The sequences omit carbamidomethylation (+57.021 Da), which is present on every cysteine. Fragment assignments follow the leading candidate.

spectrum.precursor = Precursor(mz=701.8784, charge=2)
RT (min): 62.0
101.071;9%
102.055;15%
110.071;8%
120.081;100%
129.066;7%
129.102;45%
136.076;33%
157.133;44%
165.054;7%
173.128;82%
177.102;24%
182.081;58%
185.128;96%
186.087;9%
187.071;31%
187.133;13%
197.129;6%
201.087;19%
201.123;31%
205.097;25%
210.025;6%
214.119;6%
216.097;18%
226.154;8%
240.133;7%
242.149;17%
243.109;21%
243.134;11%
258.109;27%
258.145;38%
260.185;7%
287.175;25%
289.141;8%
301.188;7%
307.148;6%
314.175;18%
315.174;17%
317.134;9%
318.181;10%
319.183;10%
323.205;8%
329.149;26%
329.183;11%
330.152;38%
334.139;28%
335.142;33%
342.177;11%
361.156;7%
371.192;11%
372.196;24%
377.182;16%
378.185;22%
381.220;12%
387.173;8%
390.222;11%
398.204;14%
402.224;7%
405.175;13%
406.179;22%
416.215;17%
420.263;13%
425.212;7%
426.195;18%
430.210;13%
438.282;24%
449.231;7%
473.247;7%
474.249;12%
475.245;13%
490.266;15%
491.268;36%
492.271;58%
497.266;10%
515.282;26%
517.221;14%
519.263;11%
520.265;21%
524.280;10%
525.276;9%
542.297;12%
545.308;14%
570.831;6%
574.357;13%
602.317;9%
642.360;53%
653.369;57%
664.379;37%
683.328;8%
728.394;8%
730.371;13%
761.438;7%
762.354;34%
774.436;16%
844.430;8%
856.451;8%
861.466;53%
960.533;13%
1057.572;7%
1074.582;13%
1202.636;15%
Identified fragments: 574.357 y5, 774.436 y7 +AE, 861.466 y8 +S, 960.533 y9 +V, 1074.582 y10 +N, 1202.636 y12 +GA, 201.123 b2 +SI, 258.145 b3 +G, 329.183 b4 +A, 542.297 b6 +NV, 242.149 y2-H2O, 243.134 y2-NH3, 240.133 b3-H2O, 425.212 b5-H2O, 426.195 b5-NH3, 524.280 b6-H2O, 683.328 b8-NH3, 173.128 a2, 301.188 a4, 243.109 GAN internal, 342.177 GANV internal, 416.215 SAEK internal, 101.071 immonium Q, 102.055 immonium E
Putative peptide: SIGANVSAEKVSQL (near certain, 99%)
Modifications: none
Molecular formula: C59H103N17O22
Monoisotopic mass: 1401.7464 Da
Matched intensity: 23%
Bonds covered: 7 of 13
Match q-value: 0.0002
Protein: von Willebrand factor A domain-containing protein 8 (VWA8, A3KMH1)
Residues: 280-293
Precursor neutral mass: 1401.742 Da

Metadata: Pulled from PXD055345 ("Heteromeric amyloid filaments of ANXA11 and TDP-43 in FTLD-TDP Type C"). The origin of the sample is Homo sapiens. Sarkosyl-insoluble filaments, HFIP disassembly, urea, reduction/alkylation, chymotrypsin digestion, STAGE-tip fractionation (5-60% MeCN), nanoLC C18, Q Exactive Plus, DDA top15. Sample conditions: material: prefrontal cortex, sarkosyl-insoluble filament extract; clinical group: FTLD-TDP type C; extract: sarkosyl-insoluble, chymotrypsin digest; fraction: 2. The protease here was chymotrypsin. Fragmentation by HCD; spectra measured on Q Exactive Plus.